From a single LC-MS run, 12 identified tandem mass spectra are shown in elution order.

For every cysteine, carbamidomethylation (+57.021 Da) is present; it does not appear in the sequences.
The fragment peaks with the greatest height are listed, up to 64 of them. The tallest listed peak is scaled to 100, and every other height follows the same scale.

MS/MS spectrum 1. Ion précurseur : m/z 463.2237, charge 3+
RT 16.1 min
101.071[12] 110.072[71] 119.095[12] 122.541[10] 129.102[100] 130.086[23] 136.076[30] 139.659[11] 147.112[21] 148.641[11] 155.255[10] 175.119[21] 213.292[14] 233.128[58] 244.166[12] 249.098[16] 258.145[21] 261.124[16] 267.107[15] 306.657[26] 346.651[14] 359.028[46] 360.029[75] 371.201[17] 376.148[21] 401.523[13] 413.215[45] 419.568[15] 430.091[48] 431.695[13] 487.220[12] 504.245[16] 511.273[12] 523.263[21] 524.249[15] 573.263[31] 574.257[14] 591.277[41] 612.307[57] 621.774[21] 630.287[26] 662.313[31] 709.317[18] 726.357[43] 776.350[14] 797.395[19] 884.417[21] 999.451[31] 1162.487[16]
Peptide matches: {"KPYDSANAQHEK": "high, 99%"}
Identified fragments: y1-H2O+ 129.10; imm(H) 110.07; internal-PY-CO 233.13; y5+ 612.31; y3+ 413.22; y6+ 726.36; b5+ 591.28; y9+ 999.45; b6+ 662.31; b5-H2O+ 573.26; imm(Y) 136.08; y5++ 306.66; y11++ 630.29; y1-NH3+ 130.09; y11-NH3++ 621.77; internal-PYD 376.15; y2-H2O+ 258.15; y1+ 147.11; y4-H2O+ 523.26; y8+ 884.42; y7+ 797.40; y6-NH3+ 709.32; b3-H2O+ 371.20; internal-PY 261.12; b4+ 504.25; internal-HE-H2O 249.10; y4-NH3+ 524.25; internal-HE 267.11; b5-NH3+ 574.26; b7+ 776.35; imm(Q) 101.07; b4-NH3+ 487.22

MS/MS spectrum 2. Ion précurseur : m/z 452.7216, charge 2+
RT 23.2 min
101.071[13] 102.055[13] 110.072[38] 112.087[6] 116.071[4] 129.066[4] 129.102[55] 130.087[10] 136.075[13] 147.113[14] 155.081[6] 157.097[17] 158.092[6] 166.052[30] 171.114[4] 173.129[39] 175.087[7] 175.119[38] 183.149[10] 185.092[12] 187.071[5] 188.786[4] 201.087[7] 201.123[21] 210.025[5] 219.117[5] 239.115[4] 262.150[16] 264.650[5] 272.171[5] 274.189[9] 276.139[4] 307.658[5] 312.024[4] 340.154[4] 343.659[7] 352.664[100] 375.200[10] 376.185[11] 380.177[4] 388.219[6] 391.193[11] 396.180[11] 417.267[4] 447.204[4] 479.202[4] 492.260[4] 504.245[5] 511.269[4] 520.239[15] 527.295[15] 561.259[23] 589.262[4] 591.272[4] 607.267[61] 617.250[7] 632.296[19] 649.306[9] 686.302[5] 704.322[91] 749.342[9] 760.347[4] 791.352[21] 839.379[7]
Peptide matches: {"ISPSEESR": "high, 99%"}
Identified fragments: y6++ 352.66; y6+ 704.32; y5+ 607.27; a2+ 173.13; y1+ 175.12; b2+ 201.12; y7+ 791.35; internal-SP-CO 157.10; y2+ 262.15; y4+ 520.24; imm(E) 102.06; internal-SP 185.09; y3+ 391.19; y7++ 396.18; y6-H2O++ 343.66; imm(R-NH3) 112.09; y1-NH3+ 158.09; y5-H2O+ 589.26

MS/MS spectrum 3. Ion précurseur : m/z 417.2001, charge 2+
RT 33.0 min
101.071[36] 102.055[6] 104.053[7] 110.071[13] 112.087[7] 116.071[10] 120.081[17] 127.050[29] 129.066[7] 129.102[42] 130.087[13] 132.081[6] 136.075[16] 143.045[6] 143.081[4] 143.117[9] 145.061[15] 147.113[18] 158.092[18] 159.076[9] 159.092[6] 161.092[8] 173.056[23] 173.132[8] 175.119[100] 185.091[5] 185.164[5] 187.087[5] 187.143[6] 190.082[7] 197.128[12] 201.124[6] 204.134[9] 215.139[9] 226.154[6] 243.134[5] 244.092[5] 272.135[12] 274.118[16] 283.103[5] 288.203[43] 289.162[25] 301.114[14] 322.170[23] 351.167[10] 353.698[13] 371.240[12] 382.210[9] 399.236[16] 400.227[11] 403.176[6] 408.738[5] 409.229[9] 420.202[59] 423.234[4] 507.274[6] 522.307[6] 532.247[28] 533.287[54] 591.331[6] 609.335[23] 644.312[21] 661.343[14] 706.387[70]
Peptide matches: {"GDQLMNR": "high, 99%"}
Identified fragments: y1+ 175.12; y3+ 420.20; y4+ 533.29; imm(Q) 101.07; y2+ 289.16; b2+ 173.06; y5-NH3+ 644.31; y1-NH3+ 158.09; a2+ 145.06; y5+ 661.34; b3+ 301.11; y2-NH3+ 272.14; imm(M) 104.05; imm(R-NH3) 112.09; y3-NH3+ 403.18; b3-H2O+ 283.10

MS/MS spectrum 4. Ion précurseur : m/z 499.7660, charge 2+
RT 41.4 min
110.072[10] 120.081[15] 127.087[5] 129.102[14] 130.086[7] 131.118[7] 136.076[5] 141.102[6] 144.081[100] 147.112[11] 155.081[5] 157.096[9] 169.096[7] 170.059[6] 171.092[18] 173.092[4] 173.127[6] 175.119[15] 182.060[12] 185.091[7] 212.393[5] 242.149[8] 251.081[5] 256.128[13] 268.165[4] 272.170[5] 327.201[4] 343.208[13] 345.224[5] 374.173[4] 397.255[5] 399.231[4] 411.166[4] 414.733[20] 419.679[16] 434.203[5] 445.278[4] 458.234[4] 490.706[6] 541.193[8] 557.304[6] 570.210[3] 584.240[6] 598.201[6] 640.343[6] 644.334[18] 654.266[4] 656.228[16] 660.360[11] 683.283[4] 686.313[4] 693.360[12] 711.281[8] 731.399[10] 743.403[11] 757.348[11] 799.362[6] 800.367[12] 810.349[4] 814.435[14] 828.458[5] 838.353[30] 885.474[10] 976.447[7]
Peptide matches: {"SPAVSPDVAR": "high, 99%"}
Identified fragments: y6+ 644.33; y1+ 175.12; y8+ 814.44; b3+ 256.13; y7+ 743.40; a2+ 157.10; b2+ 185.09; y5+ 557.30; y3+ 345.22
Likely also present: IGPASQGLQK/2 at m/z 499.78, with y1+ 147.11; b3+ 268.17; y4+ 445.28; y7+ 731.40; y8+ 828.46; y9+ 885.47

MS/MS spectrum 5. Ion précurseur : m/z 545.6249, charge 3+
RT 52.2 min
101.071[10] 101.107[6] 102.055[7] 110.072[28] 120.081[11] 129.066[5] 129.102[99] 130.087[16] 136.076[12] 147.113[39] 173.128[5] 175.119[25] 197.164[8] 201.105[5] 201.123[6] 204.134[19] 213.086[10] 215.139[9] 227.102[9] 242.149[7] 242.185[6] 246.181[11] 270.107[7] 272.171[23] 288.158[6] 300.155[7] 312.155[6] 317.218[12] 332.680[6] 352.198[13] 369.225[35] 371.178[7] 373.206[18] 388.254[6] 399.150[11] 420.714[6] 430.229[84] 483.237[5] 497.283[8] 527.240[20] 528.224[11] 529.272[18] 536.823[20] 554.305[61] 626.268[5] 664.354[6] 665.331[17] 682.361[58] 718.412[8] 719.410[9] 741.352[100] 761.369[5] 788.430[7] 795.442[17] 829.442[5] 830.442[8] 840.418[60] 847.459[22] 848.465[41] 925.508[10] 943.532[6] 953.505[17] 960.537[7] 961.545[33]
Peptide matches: {"RPSTSPDVLQGQPPR": "high, 99%"}
Identified fragments: b7+ 741.35; y5+ 554.31; b8+ 840.42; y6+ 682.36; y3+ 369.23; y1+ 175.12; y2+ 272.17; b5+ 529.27; b9+ 953.51; y7+ 795.44; y6-NH3+ 665.33; y3-NH3+ 352.20; a9+ 925.51; imm(Q) 101.07; y4+ 497.28; b7++ 371.18; b8++ 420.71; internal-PDV 312.16

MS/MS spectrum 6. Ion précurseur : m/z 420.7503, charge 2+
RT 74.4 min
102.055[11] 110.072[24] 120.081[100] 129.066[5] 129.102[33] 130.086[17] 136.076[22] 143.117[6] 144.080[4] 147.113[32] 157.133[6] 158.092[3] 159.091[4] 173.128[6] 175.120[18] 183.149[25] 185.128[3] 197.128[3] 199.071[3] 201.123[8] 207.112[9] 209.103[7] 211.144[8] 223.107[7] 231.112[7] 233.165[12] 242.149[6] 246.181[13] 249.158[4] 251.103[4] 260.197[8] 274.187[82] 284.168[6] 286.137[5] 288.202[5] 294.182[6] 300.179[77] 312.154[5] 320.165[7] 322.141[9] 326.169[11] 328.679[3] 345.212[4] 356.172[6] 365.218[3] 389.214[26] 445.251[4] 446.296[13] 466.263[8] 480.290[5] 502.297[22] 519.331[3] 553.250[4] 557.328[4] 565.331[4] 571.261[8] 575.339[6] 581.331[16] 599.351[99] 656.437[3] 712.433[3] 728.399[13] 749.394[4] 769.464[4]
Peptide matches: {"AGLPIDVR": "high, 99%"}
Identified fragments: y5+ 599.35; y2+ 274.19; y5++ 300.18; y3+ 389.21; internal-LP-CO 183.15; y4+ 502.30; y1+ 175.12; internal-PID 326.17; internal-LP 211.14; b3+ 242.15; b2+ 129.07; y6+ 712.43; y1-NH3+ 158.09
Likely also present: FAHTNIESLVK/3 at m/z 420.23, with y1+ 147.11; y2+ 246.18; b3+ 356.17; y4+ 446.30; b5+ 571.26; y5+ 575.34

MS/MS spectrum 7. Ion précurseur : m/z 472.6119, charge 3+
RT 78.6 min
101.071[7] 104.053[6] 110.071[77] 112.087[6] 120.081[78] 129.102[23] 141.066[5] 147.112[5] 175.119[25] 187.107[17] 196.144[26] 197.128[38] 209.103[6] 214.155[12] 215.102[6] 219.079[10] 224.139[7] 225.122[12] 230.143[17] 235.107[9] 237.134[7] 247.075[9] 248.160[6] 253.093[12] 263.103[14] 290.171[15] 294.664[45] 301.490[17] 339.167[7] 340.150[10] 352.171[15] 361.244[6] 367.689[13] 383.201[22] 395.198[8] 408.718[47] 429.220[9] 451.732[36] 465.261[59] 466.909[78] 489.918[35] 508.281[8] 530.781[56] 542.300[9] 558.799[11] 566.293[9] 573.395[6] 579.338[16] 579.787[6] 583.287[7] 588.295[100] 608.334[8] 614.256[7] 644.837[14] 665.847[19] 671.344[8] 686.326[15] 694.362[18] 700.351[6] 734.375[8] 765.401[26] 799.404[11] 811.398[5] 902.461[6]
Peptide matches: {"NRTGLETAVLLTK": "fairly high, 90%"}
Identified fragments: y1-H2O+ 129.10; b5+ 542.30; b4+ 429.22; b6+ 671.34; y5+ 573.40; y2+ 248.16; imm(R-NH3) 112.09; y3+ 361.24; y1+ 147.11

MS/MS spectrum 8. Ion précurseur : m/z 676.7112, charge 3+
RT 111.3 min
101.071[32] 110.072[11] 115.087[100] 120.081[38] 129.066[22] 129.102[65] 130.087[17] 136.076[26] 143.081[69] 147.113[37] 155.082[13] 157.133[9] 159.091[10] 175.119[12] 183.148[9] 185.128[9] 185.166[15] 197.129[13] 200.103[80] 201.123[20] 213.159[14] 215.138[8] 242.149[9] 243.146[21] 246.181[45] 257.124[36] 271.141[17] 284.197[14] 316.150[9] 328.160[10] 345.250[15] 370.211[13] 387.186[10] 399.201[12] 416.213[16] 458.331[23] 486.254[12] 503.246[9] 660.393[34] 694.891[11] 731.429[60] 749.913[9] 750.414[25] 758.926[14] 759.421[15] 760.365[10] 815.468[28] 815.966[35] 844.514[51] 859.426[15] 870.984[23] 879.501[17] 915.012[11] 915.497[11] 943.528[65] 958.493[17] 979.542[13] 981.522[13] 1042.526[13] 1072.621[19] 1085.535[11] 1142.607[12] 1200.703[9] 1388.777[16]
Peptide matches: {"AAGAQIQGMKEVLASDLVVK": "high, 99%"}
Identified fragments: a2+ 115.09; b3+ 200.10; b2+ 143.08; y1-H2O+ 129.10; y18++ 943.53; y7+ 731.43; y8+ 844.51; y2+ 246.18; y1+ 147.11; internal-GAQ 257.12; y15++ isotope 815.97; y6+ 660.39; imm(Q) 101.07; y15++ 815.47; y14-NH3++ 750.41; y16-NH3++ 870.98; y4+ 458.33; internal-AG 129.07; a4+ 243.15; y10+ 1072.62; y1-NH3+ 130.09; y16++ 879.50; b4+ 271.14; y13+ 1388.78; y3+ 345.25; y14++ isotope 759.42; internal-VL-CO 185.17; internal-VLA 284.20; y14++ 758.93; internal-VL 213.16; internal-QIQ 370.21; b5+ 399.20; y17++ 915.01; b11+ 1085.54; y13++ 694.89; internal-AGAQ 328.16; internal-LASD 387.19; y11+ 1200.70; internal-LA 185.13; internal-QI 242.15; y14-H2O++ 749.91; internal-LA-CO 157.13; internal-SDL 316.15

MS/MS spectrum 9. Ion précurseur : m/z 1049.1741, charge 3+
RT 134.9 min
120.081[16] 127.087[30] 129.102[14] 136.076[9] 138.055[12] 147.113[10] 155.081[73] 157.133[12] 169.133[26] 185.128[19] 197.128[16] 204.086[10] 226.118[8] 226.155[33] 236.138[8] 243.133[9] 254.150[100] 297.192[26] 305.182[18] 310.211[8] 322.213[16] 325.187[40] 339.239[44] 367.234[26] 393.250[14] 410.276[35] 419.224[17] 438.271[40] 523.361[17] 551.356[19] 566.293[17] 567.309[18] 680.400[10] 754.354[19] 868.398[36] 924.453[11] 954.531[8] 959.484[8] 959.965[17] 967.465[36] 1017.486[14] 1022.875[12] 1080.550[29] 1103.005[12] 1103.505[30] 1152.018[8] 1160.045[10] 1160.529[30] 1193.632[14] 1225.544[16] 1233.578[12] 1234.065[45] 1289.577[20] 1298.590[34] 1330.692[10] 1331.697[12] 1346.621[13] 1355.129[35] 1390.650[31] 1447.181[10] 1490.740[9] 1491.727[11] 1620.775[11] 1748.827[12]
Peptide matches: {"GPVIALEFNGDDAVQECHLIVNGMFNGTK": "high, 99%"}
Identified fragments: b3+ 254.15; b2+ 155.08; a4+ 339.24; b5+ 438.27; y9+ 967.47; y8+ 868.40; a5+ 410.28; b25-H2O++ 1355.13; a3+ 226.16; a2+ 127.09; y20++ isotope 1103.51; y10+ 1080.55; internal-PV-CO 169.13; b4+ 367.23; y23-NH3++ 1289.58; internal-IA 185.13; y7+ 754.35; b6+ 551.36; y3+ 305.18; y4+ 419.22; y5+ 566.29; a6+ 523.36; internal-PV 197.13; imm(F) 120.08; y11+ 1193.63; y1-H2O+ 129.10; y20++ 1103.01; y12+ isotope 1331.70; internal-IA-CO 157.13; b7+ 680.40; y1+ 147.11; y12+ 1330.69; internal-LE 243.13; b3-H2O+ 236.14; internal-PVI 310.21

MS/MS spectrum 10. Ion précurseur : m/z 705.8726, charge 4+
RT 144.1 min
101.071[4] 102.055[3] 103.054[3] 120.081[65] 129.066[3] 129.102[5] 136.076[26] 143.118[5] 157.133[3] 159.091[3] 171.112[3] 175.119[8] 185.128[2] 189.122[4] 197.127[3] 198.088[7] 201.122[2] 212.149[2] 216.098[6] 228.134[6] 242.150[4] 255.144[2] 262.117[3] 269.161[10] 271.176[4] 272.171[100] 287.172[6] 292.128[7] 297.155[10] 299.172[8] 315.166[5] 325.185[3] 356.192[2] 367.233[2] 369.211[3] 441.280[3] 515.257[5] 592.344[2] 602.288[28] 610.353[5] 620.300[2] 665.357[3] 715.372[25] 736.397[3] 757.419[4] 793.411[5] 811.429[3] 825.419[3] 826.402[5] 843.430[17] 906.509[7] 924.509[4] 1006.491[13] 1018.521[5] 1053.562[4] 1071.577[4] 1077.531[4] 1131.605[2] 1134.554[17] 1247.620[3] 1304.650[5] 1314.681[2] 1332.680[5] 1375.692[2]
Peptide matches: {"AGSVPSLAAGLFFGGLAGLGAYQLSQDPR": "high, 99%"}
Identified fragments: y2+ 272.17; imm(F) 120.08; y5+ 602.29; imm(Y) 136.08; y6+ 715.37; y10+ 1134.55; y7+ 843.43; y8+ 1006.49; b4-H2O+ 297.16; y1+ 175.12; internal-GGLA 299.17; b11-H2O+ 906.51; internal-YQ 292.13; b3-H2O+ 198.09; internal-GGL 228.13; b3+ 216.10; a4+ 287.17; internal-GL-CO 143.12; y12+ 1304.65; b4+ 315.17; b10-H2O+ 793.41; b15+ 1332.68; y4+ 515.26; y7-NH3+ 826.40; b12+ 1071.58; b11+ 924.51; b12-H2O+ 1053.56; a2+ 101.07; y9+ 1077.53; internal-QL 242.15; internal-LA-CO 157.13; internal-PSLA 369.21; y7-H2O+ 825.42; b10+ 811.43; internal-FGG 262.12; internal-GL 171.11; b2+ 129.07; b9-H2O+ 736.40; internal-VP 197.13; b8-H2O+ 665.36; internal-SL 201.12; y2-NH3+ 255.14; b15-H2O+ 1314.68; y13+ 1375.69; internal-LA 185.13

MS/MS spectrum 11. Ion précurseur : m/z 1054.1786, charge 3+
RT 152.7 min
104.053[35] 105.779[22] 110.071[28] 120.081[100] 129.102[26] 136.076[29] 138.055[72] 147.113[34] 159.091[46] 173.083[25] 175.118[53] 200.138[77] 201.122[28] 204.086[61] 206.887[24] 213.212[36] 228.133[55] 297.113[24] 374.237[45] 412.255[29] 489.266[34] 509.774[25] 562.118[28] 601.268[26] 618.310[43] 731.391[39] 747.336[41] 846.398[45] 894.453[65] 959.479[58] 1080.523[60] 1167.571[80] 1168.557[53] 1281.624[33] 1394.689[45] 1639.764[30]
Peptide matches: {"NIDQEFVLMFSVVDENLSWYLEDNIK": "high, 99%"}
Identified fragments: imm(F) 120.08; y9+ 1167.57; a2+ 200.14; y7+ 894.45; y8+ 1080.52; b8+ 959.48; b2+ 228.13; imm(W) 159.09; y3+ 374.24; b7+ 846.40; y11+ 1394.69; y5+ 618.31; b6+ 747.34; y6+ 731.39; imm(M) 104.05; y1+ 147.11; y4+ 489.27; imm(Y) 136.08; internal-LS 201.12; y1-H2O+ 129.10

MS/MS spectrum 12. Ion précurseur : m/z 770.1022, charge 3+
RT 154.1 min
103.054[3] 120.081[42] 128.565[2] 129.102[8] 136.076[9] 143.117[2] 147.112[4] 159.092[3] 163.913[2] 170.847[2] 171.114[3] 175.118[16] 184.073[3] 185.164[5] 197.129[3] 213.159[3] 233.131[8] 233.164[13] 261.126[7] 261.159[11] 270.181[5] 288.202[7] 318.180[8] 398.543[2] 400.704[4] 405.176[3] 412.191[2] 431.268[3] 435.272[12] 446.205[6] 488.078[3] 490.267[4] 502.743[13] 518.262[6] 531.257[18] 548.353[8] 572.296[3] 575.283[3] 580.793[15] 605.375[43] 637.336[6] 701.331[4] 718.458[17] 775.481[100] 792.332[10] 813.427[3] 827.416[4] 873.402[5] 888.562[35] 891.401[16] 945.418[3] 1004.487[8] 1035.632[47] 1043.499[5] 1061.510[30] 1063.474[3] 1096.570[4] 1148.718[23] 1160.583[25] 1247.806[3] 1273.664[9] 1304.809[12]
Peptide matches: {"M[+15.9949]LSGIGGCVLGVIFLGLGLFIR": "high, 99%"}
Identified fragments: y7+ 775.48; y9+ 1035.63; y5+ 605.38; imm(F) 120.08; y8+ 888.56; b11+ 1061.51; b12+ 1160.58; y10+ 1148.72; y6+ 718.46; y1+ 175.12; b9+ 891.40; internal-IF-CO 233.16; y12+ 1304.81; y3+ 435.27; internal-IF 261.16; b8+ 792.33; b13+ 1273.66; internal-FLG 318.18; a2+ 233.13; y4+ 548.35; b10+ 1004.49; b2+ 261.13; y2+ 288.20; b5+ 518.26; internal-VLG 270.18; b11-H2O+ 1043.50; b9-H2O+ 873.40; internal-VL-CO 185.16; a5+ 490.27; internal-VL 213.16; b6+ 575.28; internal-GI 171.11; b4+ 405.18; b2-CH4SO+ 197.13; internal-GI-CO 143.12

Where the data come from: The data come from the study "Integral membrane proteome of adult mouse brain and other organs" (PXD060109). Taxon: Mus musculus. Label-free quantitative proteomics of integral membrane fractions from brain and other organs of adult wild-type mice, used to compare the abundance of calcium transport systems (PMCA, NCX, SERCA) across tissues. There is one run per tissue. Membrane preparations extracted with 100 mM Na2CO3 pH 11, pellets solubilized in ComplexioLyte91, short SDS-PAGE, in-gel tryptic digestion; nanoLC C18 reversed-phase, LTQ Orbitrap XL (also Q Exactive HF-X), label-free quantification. Experimental condition: genotype: wild type; material: spleen; extract: integral membrane fraction (carbonate-extracted); time: adult. Proteins were proteolysed with trypsin.